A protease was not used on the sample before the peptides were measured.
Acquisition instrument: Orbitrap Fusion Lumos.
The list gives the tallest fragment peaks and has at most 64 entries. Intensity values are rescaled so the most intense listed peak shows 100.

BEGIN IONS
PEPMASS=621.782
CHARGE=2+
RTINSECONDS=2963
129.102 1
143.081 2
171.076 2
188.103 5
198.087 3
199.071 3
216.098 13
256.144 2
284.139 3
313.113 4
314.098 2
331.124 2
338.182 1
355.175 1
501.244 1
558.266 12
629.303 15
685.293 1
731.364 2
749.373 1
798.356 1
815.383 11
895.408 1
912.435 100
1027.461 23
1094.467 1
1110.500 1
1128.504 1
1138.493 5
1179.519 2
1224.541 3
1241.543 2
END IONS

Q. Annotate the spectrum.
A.
188.103 a2
198.087 b2-H2O
199.071 b2-NH3
216.098 b2
256.144 int. PW-CO
284.139 int. PW
313.113 b3-H2O
314.098 b3-NH3
331.124 b3
338.182 y2
355.175 int. PWA
501.244 y3
558.266 y4
629.303 y5
685.293 b6
731.364 int. PWAGYR
798.356 y6-NH3
815.383 y6
895.408 y7-NH3
912.435 y7
1027.461 y8
1110.500 y9-H2O
1128.504 y9

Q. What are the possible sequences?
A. NTDPWAGYRY (near certain, 99%)

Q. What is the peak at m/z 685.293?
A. Assignment for m/z 685.293: b6, i.e. the first 6 residues (NTDPWA), charge 1+.

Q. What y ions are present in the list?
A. y2, y3, y4, y5, y6, y7, y8 and y9.

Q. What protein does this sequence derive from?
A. Methionine aminopeptidase 1 (METAP1, P53582), residues 74 to 83.